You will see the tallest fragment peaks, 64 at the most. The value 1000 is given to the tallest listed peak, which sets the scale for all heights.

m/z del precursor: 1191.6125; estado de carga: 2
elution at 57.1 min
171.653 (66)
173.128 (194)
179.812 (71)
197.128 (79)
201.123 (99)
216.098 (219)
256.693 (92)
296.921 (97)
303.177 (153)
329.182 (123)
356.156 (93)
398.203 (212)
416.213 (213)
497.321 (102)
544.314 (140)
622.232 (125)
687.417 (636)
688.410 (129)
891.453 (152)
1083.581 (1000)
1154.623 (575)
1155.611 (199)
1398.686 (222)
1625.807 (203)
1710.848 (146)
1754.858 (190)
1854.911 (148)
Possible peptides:
  SLSQIVENIEDAPSPDASLLQR [90%]
Mods: none; Calculated monoisotopic mass: 2381.2074 Da; Intensity explained: 71%; Bond coverage: 9 of 21; Organism: Glycine max; Neutral mass: 2381.210 Da; Specificity: one end was not made by the enzyme; Residues whose order the peaks leave open: S1-L2, S3-Q4, I5-V6, N8-I9, E10-D11, P13-D16, A17-L20, Q21-R22
Annotated peaks: a2 (173.128) | b2 (201.123) | SQ internal (216.098) | y2 (303.177) | LSQ internal (329.182) | b4-H2O (398.203) | b4 (416.213) | y6 (687.417) | y10 (1083.581) | y11 (1154.623) | y13 (1398.686) | y15 (1625.807) | y16 (1754.858)

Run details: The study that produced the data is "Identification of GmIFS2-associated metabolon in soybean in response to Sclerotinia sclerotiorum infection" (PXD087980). Organism: Glycine max. Experimental condition: strain: Williams 82; material: stem; genotype: GmIFS2-YFP transgenic; treatment: Sclerotinia sclerotiorum infection; extract: anti-GFP co-immunoprecipitation. Digested with trypsin. What were the spectra measured on? Q Exactive.